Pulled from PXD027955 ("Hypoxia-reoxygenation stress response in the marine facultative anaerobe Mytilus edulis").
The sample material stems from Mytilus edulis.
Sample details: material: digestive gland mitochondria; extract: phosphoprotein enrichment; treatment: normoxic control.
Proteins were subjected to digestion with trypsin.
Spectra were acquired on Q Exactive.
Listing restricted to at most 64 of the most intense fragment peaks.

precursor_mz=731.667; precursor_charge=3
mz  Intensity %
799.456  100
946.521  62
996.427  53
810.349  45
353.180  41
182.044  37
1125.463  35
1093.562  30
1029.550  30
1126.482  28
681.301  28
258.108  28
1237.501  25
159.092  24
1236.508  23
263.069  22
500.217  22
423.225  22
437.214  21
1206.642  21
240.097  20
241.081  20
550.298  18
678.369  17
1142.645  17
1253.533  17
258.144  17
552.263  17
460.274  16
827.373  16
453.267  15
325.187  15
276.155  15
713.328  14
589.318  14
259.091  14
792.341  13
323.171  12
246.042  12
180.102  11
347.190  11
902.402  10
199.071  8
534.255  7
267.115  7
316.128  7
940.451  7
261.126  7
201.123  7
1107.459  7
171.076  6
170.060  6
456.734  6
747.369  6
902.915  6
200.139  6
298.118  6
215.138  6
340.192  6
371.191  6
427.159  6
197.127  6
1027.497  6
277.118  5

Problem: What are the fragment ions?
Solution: 276.155 = y2, 423.225 = y3, 552.263 = y4, 681.301 = y5, 810.349 = y6, 996.427 = y7, 1125.463 = y8, 1253.533 = y9, 263.069 = b2, 713.328 = b6, 827.373 = b7, 940.451 = b8, 258.144 = y2-H2O, 534.255 = y4-H2O, 792.341 = y6-H2O, 1107.459 = y8-H2O, 1236.508 = y9-NH3, 199.071 = b2-CH4SO, 323.171 = internal PPQ, 353.180 = internal LQE-H2O, 371.191 = internal LQE, 437.214 = internal PPQN, 550.298 = internal PPQNL, 159.092 = imm. W, 1237.501 = y9-NH3 13C

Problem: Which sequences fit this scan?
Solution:
1. DM[Oxidation]KPPQNLQEWEEEFEK: 0.99

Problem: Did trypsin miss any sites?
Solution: Missed cleavages: none.

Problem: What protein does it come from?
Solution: COX15 (MEDL_57111, A0A8S3UUY7), residues 122 to 138.